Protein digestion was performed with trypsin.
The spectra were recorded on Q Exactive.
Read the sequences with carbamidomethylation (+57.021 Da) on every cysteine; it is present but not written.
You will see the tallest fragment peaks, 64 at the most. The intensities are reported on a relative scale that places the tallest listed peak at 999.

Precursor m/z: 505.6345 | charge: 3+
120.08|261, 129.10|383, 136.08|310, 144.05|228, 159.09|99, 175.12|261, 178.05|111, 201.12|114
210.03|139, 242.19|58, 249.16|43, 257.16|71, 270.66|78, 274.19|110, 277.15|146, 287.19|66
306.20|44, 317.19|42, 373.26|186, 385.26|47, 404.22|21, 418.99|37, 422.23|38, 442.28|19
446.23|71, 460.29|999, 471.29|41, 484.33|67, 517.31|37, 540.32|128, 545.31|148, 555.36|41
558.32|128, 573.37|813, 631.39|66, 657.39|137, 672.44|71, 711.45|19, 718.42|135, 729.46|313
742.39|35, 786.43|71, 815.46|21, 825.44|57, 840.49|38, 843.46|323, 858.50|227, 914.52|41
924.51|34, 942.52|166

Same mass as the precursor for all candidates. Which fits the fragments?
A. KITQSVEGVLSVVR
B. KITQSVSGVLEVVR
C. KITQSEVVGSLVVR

KITQSVEGVLSVVR, listed as A. Totals of matched b and y ions: 17 for A, 8 for B and 11 for C.

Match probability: 99%
Peak annotations:
* 175.12 = y1 +R
* 274.19 = y2 +V
* 373.26 = y3 +V
* 460.29 = y4 +S
* 573.37 = y5 +L
* 287.19 = y5(2+)
* 672.44 = y6 +V
* 729.46 = y7 +G
* 858.50 = y8 +E
* 242.19 = b2 +KI
* 471.29 = b4 +TQ
* 558.32 = b5 +S
* 657.39 = b6 +V
* 786.43 = b7 +E
* 843.46 = b8 +G
* 422.23 = b8(2+)
* 942.52 = b9 +V
* 257.16 = y2-NH3
* 442.28 = y4-H2O
* 555.36 = y5-H2O
* 711.45 = y7-H2O
* 840.49 = y8-H2O
* 540.32 = b5-H2O
* 270.66 = b5-H2O(2+)
* 825.44 = b8-H2O
* 924.51 = b9-H2O
* 815.46 = a8
* 201.12 = internal LS